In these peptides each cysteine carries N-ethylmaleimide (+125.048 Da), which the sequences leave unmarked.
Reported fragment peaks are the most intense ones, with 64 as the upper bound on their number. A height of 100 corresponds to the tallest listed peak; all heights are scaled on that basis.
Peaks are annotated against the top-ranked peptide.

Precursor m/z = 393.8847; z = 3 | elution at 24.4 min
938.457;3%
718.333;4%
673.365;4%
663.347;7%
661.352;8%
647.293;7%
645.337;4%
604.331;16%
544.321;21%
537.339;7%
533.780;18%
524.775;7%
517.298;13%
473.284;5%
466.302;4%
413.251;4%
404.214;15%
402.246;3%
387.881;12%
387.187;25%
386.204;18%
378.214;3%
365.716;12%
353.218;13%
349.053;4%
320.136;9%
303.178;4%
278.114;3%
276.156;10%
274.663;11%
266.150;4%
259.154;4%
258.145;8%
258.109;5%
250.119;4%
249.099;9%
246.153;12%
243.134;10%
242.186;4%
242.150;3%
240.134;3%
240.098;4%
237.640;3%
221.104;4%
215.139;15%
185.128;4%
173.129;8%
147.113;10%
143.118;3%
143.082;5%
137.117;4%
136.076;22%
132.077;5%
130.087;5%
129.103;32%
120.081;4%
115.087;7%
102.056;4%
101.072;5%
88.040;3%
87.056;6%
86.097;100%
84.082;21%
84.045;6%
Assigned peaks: immonium E-H2O at 84.045, immonium K-NH3 at 84.082, immonium L/I at 86.097, immonium N at 87.056, immonium Q at 101.072, immonium E at 102.056, y1-H2O at 129.103, y1-NH3 at 130.087, immonium Y at 136.076, y1 at 147.113, internal QE-H2O at 240.098, internal IQ at 242.150, b2 at 242.186, internal NY-CO at 250.119, internal QE at 258.109, y2-H2O at 258.145, y4 2+ at 259.154, y2 at 276.156, internal NY at 278.114, y3-H2O at 386.204, y3-NH3 at 387.187, prec-H2O 3+ at 387.881, y3 at 404.214, y4 at 517.298, y9-H2O 2+ at 524.775, y9 2+ at 533.780, y5 at 604.331, b6-H2O at 645.337, y6 at 661.352, b6 at 663.347, y8 at 938.457
Possible peptides:
#1 LKNYGSIQEK [99%]
PTMs: none | Monoisotopic mass: 1178.6295 Da | Precursor mass error: +2.3 ppm | Matched intensity: 65% | Order not fixed by the main ion series: N3-Y4

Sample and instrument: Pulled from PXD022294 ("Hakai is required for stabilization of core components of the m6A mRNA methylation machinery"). The sample was prepared from Drosophila melanogaster. Sample details: strain: S2R+; material: cells; silac mix: Hakai knockdown (heavy) vs lacZ control knockdown (light), forward. Digestion enzyme: trypsin. For these measurements the instrument was Q Exactive Plus and fragmentation was done by HCD.